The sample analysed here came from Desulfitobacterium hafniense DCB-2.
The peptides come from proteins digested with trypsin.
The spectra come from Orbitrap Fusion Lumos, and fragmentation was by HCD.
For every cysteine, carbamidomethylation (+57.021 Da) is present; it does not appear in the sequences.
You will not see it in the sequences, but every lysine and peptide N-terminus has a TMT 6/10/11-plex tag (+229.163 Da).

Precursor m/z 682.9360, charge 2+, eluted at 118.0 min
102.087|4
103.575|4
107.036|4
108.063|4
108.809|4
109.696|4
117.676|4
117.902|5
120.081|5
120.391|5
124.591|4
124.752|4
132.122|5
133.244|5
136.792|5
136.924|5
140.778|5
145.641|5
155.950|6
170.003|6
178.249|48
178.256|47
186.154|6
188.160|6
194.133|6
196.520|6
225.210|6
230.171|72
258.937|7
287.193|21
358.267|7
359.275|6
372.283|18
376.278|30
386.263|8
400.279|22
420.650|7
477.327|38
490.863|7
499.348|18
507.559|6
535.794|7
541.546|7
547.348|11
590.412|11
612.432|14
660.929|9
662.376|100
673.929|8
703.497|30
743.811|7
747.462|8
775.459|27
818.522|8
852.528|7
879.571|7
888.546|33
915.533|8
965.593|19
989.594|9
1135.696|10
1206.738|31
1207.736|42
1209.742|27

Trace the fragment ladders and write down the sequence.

Precursor m/z 682.9360, charge 2+, neutral mass 1363.857 Da.

y ions: C-terminus first, starting mass water plus a proton (19.018):
y1 376.278: +357.260 = K(+229.16)
y2 477.327: +101.049 = T
y3 590.412: +113.085 = L/I
y4 703.497: +113.085 = L/I
y5 818.522: +115.025 = D
y6 965.593: +147.071 = F
Gap from the last y ion to MH+: 399.27 = tentatively A + V, or G + L/I, after taking off the terminal +229.16, order unknown

b ions in order from the N-terminus, measured from a proton (1.007):
b1 287.193: +286.186 = G with the terminal +229.16
b2 400.279: +113.086 = L/I
b3 547.348: +147.069 = F
b4 662.376: +115.028 = D
b5 775.459: +113.083 = L/I
b6 888.546: +113.087 = L/I
b7 989.594: +101.048 = T
What remains between the final b ion and the whole peptide (MH+, less water)? 357.26 = K(+229.16)

The assignment is GLFDLLTK, and calculation gives its mass as 1363.848 Da. Telling L from I takes more than these masses.

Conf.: 0.99
Ion assignments: 120.081 -> immonium F; 230.171 -> intact tag; 287.193 -> b1; 358.267 -> y1-H2O; 372.283 -> a2; 376.278 -> y1; 400.279 -> b2; 477.327 -> y2; 547.348 -> b3; 590.412 -> y3; 662.376 -> b4; 673.929 -> precursor-H2O++; 703.497 -> y4; 747.462 -> a5; 775.459 -> b5; 818.522 -> y5; 888.546 -> b6; 965.593 -> y6; 989.594 -> b7